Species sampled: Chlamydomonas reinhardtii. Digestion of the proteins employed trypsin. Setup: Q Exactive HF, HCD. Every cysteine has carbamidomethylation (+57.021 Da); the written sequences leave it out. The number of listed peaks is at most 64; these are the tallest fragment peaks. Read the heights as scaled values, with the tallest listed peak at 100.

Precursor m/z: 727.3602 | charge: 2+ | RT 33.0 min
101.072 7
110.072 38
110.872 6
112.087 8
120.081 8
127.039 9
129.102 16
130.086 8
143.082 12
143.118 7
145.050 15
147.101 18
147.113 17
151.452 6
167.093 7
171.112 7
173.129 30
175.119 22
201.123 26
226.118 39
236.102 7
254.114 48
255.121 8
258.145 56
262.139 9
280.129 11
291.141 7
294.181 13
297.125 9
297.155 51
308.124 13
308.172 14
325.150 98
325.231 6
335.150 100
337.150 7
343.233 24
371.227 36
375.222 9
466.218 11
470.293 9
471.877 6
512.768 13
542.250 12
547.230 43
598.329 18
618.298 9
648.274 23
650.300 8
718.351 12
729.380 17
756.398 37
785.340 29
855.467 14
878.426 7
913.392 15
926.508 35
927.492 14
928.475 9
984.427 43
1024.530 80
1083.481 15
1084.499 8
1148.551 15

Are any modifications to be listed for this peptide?
Nope.

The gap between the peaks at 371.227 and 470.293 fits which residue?
Peak-to-peak difference 99.066; matches valine (V), residue mass 99.068.

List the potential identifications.
SLGLVAQHTPDCR
Match confidence: strong, 90%
Lower-ranked matches: none close

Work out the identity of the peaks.
335.150 is y2, 258.145 is b3, 984.427 is y8, 547.230 is y4, 110.072 is imm H, 371.227 is b4, 173.129 is a2, 785.340 is y6, 201.123 is b2, 343.233 is a4, 648.274 is y5, 175.119 is y1, 913.392 is y7, 1083.481 is y9, 718.351 is parent-H2O 2+, 542.250 is y9 2+, 618.298 is y11-H2O 2+, 470.293 is b5, 112.087 is imm R-NH3, 101.072 is imm Q

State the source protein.
Pyruvate kinase (CHLRE_05g234700v5, A0A2K3DST4), residues 633 to 645.

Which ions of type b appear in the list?
b2, b3, b4 and b5.